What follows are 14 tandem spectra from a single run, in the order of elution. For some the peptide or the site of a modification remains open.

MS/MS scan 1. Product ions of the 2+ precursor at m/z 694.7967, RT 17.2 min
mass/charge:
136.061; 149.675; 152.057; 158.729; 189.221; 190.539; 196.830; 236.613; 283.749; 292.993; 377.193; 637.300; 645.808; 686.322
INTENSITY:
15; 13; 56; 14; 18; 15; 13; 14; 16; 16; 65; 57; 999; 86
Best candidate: YGRPPDSHHS[Phospho]R, probability 35%; alternatively YGRPPDS[Phospho]HHSR, probability 25%
Too few site-determining ions to place the modification firmly.
Annotated peaks for the leading candidate:
377.19 → b3+
645.81 → precursor-H3PO4++
686.32 → b6+

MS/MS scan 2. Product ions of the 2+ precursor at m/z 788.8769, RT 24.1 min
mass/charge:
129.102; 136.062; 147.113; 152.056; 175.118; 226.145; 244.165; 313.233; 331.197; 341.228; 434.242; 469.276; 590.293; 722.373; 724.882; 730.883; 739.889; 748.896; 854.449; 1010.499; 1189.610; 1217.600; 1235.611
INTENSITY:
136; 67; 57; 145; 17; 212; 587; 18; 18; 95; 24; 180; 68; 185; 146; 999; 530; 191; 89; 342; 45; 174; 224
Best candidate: RALPNNTSSS[Phospho]PQPK, probability 75%; alternatively RALPNNTSS[Phospho]SPQPK, probability 15%
Too few site-determining ions to place the modification firmly.
Annotated peaks for the leading candidate:
129.10 → y1-H2O+
147.11 → y1+
244.17 → y2+
313.23 → a3+
341.23 → b3+
469.28 → y4+
739.89 → precursor-H3PO4++
854.45 → b8+
1010.50 → b10-H3PO4+
1235.61 → b12-H3PO4+

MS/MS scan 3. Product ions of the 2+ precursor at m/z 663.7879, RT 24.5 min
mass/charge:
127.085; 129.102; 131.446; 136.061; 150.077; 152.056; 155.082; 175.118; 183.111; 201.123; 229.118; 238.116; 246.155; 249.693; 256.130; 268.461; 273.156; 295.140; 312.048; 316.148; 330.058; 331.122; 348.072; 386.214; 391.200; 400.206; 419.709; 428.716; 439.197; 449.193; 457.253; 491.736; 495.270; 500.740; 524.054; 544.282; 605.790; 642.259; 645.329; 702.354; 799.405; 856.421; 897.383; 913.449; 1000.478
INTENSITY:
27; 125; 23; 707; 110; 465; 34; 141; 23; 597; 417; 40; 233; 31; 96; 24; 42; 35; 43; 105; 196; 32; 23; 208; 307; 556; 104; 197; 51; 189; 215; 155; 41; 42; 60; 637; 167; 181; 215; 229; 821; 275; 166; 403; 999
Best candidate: VESGGPGTSAAS[Phospho]AR, probability 99%
PTMs: phosphorylation on S12
Annotated peaks:
127.09 → GP-CO internal
155.08 → GP internal
175.12 → y1+
201.12 → a2+
229.12 → b2+
238.12 → PGT-H2O internal
246.16 → y2+
256.13 → PGT internal
316.15 → b3+
331.12 → ESGG internal
386.21 → y4-H3PO4+
400.21 → y9-H3PO4++
428.72 → y10-H3PO4++
449.19 → y9++
457.25 → y5-H3PO4+
500.74 → y12-H3PO4++
544.28 → y6-H3PO4+
642.26 → y6+
645.33 → y7-H3PO4+
702.35 → y8-H3PO4+
799.41 → y9-H3PO4+
856.42 → y10-H3PO4+
897.38 → y9+
913.45 → y11-H3PO4+
1000.48 → y12-H3PO4+

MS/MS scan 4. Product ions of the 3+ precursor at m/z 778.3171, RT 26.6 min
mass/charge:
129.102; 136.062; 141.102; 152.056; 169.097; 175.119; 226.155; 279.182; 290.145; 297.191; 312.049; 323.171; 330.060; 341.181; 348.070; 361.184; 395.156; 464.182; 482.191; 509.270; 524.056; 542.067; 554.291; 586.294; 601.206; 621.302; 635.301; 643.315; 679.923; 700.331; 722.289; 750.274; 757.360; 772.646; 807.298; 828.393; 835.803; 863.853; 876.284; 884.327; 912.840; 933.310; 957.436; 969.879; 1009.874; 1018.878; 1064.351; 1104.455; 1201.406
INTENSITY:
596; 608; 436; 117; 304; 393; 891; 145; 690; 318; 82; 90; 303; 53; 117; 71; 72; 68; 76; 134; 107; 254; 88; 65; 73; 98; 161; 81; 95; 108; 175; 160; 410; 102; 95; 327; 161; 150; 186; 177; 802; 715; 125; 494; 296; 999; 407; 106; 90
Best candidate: APKPDGPGGGPGGSHMGGNY[Phospho]GDDR, probability 99%
PTMs: phosphorylation on Y20
Annotated peaks:
141.10 → a2+
169.10 → b2+
175.12 → y1+
226.16 → PK internal
279.18 → b3-H2O+
290.15 → y2+
297.19 → b3+
323.17 → b7-H2O++
341.18 → KPD internal
509.27 → b5+
601.21 → y10++
635.30 → b15++
722.29 → y22+++
750.27 → y14++
772.65 → precursor-NH3+++
807.30 → y16++
835.80 → y17++
876.28 → y7+
884.33 → y18++
912.84 → y19++
933.31 → y8+
1009.87 → y21-H2O++
1018.88 → y21++
1064.35 → y9+
1201.41 → y10+

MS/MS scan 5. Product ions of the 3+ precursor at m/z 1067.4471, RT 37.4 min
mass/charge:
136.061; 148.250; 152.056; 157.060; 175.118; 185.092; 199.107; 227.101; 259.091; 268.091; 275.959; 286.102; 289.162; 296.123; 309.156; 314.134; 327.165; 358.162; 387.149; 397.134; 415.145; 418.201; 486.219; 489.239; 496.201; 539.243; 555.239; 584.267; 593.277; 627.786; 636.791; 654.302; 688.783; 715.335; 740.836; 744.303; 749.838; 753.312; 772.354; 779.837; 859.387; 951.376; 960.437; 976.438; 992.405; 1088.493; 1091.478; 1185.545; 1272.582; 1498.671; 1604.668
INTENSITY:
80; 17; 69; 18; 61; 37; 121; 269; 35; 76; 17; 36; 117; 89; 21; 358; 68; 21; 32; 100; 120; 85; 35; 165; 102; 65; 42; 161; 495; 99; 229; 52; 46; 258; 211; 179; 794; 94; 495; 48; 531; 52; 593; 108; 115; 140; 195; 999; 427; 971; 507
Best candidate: S[Phospho]SEEVDGQHPAQEEVPESPQTSGPEAENR, probability 65%; alternatively SS[Phospho]EEVDGQHPAQEEVPESPQTSGPEAENR, probability 30%
Too few site-determining ions to place the modification firmly.
Annotated peaks for the leading candidate:
157.06 → b2-H3PO4+
175.12 → y1+
185.09 → SP internal
199.11 → PE-CO internal
227.10 → PE internal
259.09 → EE internal
286.10 → b3-H3PO4+
289.16 → y2+
296.12 → PES-H2O internal
309.16 → PQT-H2O internal
314.13 → PES internal
327.17 → PQT internal
358.16 → EEV internal
387.15 → QEE internal
415.15 → b4-H3PO4+
418.20 → y3+
486.22 → QEEV internal
489.24 → y4+
539.24 → PESPQ internal
555.24 → PAQEE internal
584.27 → y11-H2O++
593.28 → y11++
627.79 → y12-H2O++
636.79 → y12++
688.78 → b13-H3PO4++
715.34 → y6+
740.84 → y14-H2O++
749.84 → y14++
753.31 → b14-H3PO4++
772.35 → y7+
859.39 → y8+
951.38 → b9-H3PO4+
960.44 → y9+
1088.49 → y10+
1185.55 → y11+
1272.58 → y12+
1498.67 → y14+
1604.67 → b15-H3PO4+

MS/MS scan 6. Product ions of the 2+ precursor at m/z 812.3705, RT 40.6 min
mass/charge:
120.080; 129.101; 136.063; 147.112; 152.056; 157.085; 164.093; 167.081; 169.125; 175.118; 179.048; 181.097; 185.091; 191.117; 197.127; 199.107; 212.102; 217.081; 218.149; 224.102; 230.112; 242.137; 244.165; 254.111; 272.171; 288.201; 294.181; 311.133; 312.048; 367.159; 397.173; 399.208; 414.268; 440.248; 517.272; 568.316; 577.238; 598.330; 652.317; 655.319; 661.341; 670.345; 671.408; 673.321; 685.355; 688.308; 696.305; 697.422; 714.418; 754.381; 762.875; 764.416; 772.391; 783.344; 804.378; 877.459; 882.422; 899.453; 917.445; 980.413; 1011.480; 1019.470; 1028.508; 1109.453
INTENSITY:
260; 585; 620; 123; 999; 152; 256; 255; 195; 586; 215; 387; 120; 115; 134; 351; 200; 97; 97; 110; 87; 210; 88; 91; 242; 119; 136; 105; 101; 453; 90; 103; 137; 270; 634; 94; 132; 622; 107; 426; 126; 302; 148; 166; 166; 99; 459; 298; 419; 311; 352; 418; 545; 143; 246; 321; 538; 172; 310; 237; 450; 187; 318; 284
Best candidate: DAPTIQQSSPGSS[Phospho]LR, probability 50%; alternatively DAPTIQQSSPGS[Phospho]SLR, probability 45%
Too few site-determining ions to place the modification firmly.
Annotated peaks for the leading candidate:
175.12 → y1+
288.20 → y2+
367.16 → b4-H2O+
440.25 → PTIQ internal
598.33 → y6-H3PO4+
670.35 → y13-H3PO4++
685.36 → y7-H3PO4+
696.31 → y6+
754.38 → b7+
772.39 → y8-H3PO4+
783.34 → y7+
980.41 → y9-H2O+
1028.51 → y10-H3PO4+
1109.45 → y10-NH3+

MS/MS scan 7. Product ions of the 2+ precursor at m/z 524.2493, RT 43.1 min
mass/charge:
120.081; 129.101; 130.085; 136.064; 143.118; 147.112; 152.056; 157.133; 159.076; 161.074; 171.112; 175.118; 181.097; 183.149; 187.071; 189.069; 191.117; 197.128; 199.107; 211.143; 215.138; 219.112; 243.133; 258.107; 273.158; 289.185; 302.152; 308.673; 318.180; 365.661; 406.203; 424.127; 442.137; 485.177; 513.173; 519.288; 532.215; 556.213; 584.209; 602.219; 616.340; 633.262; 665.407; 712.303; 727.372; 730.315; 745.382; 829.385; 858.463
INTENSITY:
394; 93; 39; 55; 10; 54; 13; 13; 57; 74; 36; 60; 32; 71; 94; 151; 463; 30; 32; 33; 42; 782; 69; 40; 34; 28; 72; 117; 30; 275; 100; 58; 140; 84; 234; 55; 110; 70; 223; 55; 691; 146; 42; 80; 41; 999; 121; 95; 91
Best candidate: FAVPTY[Phospho]AAK, probability 99%
PTMs: phosphorylation on Y6
Annotated peaks:
120.08 → immonium F
129.10 → y1-H2O+
130.09 → y1-NH3+
143.12 → AV-CO internal
147.11 → y1+
171.11 → AV internal
181.10 → PT-H2O internal
191.12 → a2+
197.13 → VP internal
199.11 → PT internal
219.11 → b2+
289.19 → y3+
318.18 → b3+
365.66 → y6++
424.13 → PTY[Phospho]-H2O internal
442.14 → PTY[Phospho] internal
513.17 → PTY[Phospho]A internal
532.22 → y4+
584.21 → PTY[Phospho]AA internal
633.26 → y5+
712.30 → y6-H2O+
730.32 → y6+
829.39 → y7+

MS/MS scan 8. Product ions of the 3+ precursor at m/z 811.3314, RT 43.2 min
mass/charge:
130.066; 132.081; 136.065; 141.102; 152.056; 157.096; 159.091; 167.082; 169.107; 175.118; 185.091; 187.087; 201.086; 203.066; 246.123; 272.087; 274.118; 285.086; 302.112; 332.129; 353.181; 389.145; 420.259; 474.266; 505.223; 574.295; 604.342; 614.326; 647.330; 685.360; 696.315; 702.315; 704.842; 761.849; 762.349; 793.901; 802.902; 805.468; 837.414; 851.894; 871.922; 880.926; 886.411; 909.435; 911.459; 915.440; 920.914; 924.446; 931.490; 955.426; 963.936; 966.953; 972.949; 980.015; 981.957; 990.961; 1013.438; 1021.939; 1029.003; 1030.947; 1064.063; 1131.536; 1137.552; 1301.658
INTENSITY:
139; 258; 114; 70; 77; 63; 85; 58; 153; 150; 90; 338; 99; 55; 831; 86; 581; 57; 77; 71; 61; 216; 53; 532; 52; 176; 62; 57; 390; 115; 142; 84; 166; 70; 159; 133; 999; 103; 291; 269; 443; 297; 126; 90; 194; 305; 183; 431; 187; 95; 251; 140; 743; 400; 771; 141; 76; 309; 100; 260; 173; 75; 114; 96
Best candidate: SWDSSS[Phospho]PVDRPEPEAAS[Phospho]PTTR, probability 90%
PTMs: phosphorylation on S6 and phosphorylation on S17
Annotated peaks:
159.09 → immonium W
175.12 → y1+
246.12 → a2+
274.12 → b2+
389.15 → b3+
474.27 → y4+
505.22 → y9++
614.33 → y6-H3PO4+
647.33 → y12-H3PO4++
685.36 → y7-H3PO4+
696.32 → y12++
704.84 → y13-H3PO4++
802.90 → y15-H3PO4++
851.89 → y15++
886.41 → y16-H3PO4++
911.46 → y9-H3PO4+
1030.95 → y19-H3PO4++
1137.55 → y11-H3PO4+

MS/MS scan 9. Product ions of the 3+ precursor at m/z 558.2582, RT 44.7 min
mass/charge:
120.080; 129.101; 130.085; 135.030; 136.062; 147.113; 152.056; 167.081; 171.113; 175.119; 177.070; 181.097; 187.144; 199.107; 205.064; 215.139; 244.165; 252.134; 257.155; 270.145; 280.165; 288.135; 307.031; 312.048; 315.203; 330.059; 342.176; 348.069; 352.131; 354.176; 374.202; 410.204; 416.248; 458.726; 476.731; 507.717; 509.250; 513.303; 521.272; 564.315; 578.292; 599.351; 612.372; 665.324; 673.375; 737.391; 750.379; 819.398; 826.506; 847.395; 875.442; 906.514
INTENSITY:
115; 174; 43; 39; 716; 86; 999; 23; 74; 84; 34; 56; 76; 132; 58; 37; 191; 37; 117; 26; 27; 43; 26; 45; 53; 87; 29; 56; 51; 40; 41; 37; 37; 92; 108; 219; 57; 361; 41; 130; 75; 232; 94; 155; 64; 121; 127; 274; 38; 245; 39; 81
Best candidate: SS[Phospho]GKT[Phospho]PETLVPTAPK, probability 45%; alternatively S[Phospho]SGKT[Phospho]PETLVPTAPK, probability 40%
Too few site-determining ions to place the modification firmly.
Annotated peaks for the leading candidate:
129.10 → y1-H2O+
130.09 → y1-NH3+
147.11 → y1+
244.17 → y2+
257.16 → y5++
315.20 → y3+
342.18 → b4-H3PO4+
416.25 → y4+
513.30 → y5+
612.37 → y6+
826.51 → y8+

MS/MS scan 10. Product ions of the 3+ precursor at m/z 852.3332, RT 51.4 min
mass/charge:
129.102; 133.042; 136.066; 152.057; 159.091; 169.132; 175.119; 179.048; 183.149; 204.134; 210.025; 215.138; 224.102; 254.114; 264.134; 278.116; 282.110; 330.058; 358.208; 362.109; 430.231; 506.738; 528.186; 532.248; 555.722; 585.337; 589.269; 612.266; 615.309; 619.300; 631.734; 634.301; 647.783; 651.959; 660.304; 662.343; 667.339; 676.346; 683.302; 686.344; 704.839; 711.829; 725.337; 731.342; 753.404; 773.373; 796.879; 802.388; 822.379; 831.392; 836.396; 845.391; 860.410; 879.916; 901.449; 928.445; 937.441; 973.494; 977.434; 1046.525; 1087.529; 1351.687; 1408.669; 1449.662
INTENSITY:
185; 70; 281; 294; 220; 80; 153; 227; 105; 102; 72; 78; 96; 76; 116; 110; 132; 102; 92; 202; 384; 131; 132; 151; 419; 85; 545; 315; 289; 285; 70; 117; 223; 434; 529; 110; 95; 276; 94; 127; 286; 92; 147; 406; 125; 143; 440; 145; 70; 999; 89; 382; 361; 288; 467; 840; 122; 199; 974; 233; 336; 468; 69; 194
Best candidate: TGS[Phospho]PSSSASAC[Carbamidomethyl]S[Phospho]PGGMLSSAGGAPEGK, probability 10%; alternatively TGSPS[Phospho]SSASAC[Carbamidomethyl]S[Phospho]PGGMLSSAGGAPEGK, probability 10%; alternatively TGSPSSS[Phospho]ASAC[Carbamidomethyl]S[Phospho]PGGMLSSAGGAPEGK, probability 10%; alternatively TGSPSSSAS[Phospho]AC[Carbamidomethyl]S[Phospho]PGGMLSSAGGAPEGK, probability 10%
Too few site-determining ions to place the modification firmly.
Annotated peaks for the leading candidate:
129.10 → y1-H2O+
133.04 → immonium C(cam)
204.13 → y2+
430.23 → y4+
615.31 → y7+
686.34 → y8+
773.37 → y9+
860.41 → y10+
973.49 → y11+

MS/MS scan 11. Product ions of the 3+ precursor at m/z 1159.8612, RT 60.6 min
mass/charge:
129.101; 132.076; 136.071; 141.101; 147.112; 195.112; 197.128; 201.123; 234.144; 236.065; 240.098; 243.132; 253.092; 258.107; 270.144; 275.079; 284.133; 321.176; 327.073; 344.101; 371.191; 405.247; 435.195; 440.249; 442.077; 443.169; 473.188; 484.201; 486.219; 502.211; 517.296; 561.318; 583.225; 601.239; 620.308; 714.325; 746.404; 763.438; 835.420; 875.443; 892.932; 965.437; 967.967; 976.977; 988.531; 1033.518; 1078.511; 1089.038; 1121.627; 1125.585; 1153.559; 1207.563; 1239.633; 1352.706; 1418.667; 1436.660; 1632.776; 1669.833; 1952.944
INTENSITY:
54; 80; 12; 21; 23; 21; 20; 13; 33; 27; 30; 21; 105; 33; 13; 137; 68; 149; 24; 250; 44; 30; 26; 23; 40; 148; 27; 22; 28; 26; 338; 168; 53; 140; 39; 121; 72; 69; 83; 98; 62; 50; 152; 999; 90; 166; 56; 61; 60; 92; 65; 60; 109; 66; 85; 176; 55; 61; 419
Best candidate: NC[Carbamidomethyl]S[Phospho]VTGIDDLEQIPADTTDINHLETQPVSSK, probability 99%
PTMs: carbamidomethylation on C2 and phosphorylation on S3
Annotated peaks:
129.10 → y1-H2O+
147.11 → y1+
197.13 → PV internal
201.12 → VT internal
234.14 → y2+
240.10 → EQ-H2O internal
243.13 → LE internal
258.11 → EQ internal
275.08 → b2+
321.18 → y3+
344.10 → b3-H3PO4+
371.19 → LEQ internal
442.08 → b3+
443.17 → b4-H3PO4+
473.19 → DDLE internal
486.22 → DLEQ internal
517.30 → y5+
601.24 → b6-H3PO4+
714.33 → b7-H3PO4+
746.40 → y7+
835.42 → y15++
875.44 → y8+
892.93 → y16++
967.97 → y18-H2O++
976.98 → y18++
988.53 → y9+
1033.52 → y19++
1089.04 → y20-NH3++
1125.59 → y10+
1153.56 → y21-NH3++
1239.63 → y11+
1352.71 → y12+
1669.83 → y15+
1952.94 → y18+

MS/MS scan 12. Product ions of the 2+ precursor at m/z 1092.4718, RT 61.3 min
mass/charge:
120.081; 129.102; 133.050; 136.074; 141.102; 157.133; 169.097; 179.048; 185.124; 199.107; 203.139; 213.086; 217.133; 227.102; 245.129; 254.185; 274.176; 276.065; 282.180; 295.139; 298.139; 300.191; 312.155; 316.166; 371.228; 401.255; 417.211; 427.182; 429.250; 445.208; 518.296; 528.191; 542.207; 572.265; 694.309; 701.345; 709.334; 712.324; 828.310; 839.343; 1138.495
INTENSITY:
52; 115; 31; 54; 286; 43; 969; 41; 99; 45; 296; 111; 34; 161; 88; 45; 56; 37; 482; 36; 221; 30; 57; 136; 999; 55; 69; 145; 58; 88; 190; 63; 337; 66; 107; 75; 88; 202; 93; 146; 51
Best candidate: TDKSSAS[Phospho]APDVDDPEAFPALA, probability 35%; alternatively T[Phospho]DKSSASAPDVDDPEAFPALA, probability 20%; alternatively TDKSS[Phospho]ASAPDVDDPEAFPALA, probability 20%; alternatively TDKS[Phospho]SASAPDVDDPEAFPALA, probability 15%
Too few site-determining ions to place the modification firmly.
Annotated peaks for the leading candidate:
120.08 → immonium F
203.14 → y2+
274.18 → y3+
282.18 → PAL internal
298.14 → PEA internal
312.16 → PDV internal
316.17 → AFP internal
371.23 → y4+
427.18 → PDVD internal
429.25 → FPAL internal
445.21 → PEAF internal
518.30 → y5+
542.21 → PDVDD internal
572.27 → b6-H2O+
828.31 → b8+

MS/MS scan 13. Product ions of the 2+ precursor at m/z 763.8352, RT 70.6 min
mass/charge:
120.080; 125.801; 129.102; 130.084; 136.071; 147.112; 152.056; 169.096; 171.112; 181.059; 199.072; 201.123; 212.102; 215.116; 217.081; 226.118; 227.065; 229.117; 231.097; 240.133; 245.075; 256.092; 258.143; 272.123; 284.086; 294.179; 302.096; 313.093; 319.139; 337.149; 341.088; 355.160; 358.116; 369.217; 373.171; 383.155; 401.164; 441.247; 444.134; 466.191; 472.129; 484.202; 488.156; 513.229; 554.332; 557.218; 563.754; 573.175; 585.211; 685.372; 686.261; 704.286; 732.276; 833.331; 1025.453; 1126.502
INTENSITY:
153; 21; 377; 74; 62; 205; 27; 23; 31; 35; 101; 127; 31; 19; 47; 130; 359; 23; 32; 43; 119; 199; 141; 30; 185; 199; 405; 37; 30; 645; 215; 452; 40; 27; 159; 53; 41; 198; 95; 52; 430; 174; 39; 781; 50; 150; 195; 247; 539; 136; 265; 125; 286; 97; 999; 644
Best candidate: EDGVTPY[Phospho]MIFFK, probability 99%
PTMs: phosphorylation on Y7
Annotated peaks:
120.08 → immonium F
129.10 → y1-H2O+
130.08 → y1-NH3+
147.11 → y1+
201.12 → VT internal
217.08 → a2+
227.07 → b2-H2O+
240.13 → GVT-H2O internal
245.08 → b2+
258.14 → GVT internal
272.12 → DGV internal
284.09 → b3-H2O+
294.18 → y2+
302.10 → b3+
313.09 → PY[Phospho]-CO internal
341.09 → PY[Phospho] internal
373.17 → a4+
383.16 → b4-H2O+
401.16 → b4+
441.25 → y3+
472.13 → PY[Phospho]M internal
484.20 → b5-H2O+
488.16 → Y[Phospho]MI internal
513.23 → y7++
554.33 → y4+
563.75 → y8++
573.18 → TPY[Phospho]M internal
585.21 → PY[Phospho]MI internal
685.37 → y5+
732.28 → PY[Phospho]MIF internal
1025.45 → y7+
1126.50 → y8+

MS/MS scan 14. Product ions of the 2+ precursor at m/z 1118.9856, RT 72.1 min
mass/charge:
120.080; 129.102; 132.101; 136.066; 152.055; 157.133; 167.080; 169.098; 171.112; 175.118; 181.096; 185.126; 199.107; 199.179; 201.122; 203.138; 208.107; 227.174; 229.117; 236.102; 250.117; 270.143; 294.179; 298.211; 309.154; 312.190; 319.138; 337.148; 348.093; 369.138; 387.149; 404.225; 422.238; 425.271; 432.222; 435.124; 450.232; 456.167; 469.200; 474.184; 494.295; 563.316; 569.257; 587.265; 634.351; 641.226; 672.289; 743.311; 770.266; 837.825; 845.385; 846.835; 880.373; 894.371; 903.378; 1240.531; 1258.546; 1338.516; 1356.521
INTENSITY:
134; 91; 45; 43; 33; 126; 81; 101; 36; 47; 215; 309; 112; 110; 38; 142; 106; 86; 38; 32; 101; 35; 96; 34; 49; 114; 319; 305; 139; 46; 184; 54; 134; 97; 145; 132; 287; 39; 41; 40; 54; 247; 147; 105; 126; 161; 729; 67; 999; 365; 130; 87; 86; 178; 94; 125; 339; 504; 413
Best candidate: KGS[Phospho]SSNEPSSDSLSS[Phospho]PTLLAL, probability 35%; alternatively KGSS[Phospho]SNEPSSDSLSS[Phospho]PTLLAL, probability 30%; alternatively KGSSS[Phospho]NEPSSDSLSS[Phospho]PTLLAL, probability 20%
Too few site-determining ions to place the modification firmly.
Annotated peaks for the leading candidate:
132.10 → y1+
169.10 → b2-NH3+
185.13 → y2-H2O+
203.14 → y2+
294.18 → PTL-H2O internal
298.21 → y3-H2O+
312.19 → PTL internal
387.15 → PSSD internal
425.27 → PTLL internal
474.18 → PSSDS internal
587.27 → PSSDSL internal
641.23 → b6+
672.29 → b7-H3PO4+
770.27 → b7+
1258.55 → b13-H3PO4+
1338.52 → b13-H2O+
1356.52 → b13+

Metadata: This sample is of Homo sapiens origin. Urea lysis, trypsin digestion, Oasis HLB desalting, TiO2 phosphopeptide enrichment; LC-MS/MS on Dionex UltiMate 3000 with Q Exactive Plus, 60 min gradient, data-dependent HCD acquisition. Digestion protease: trypsin. Instrument = Q Exactive Plus.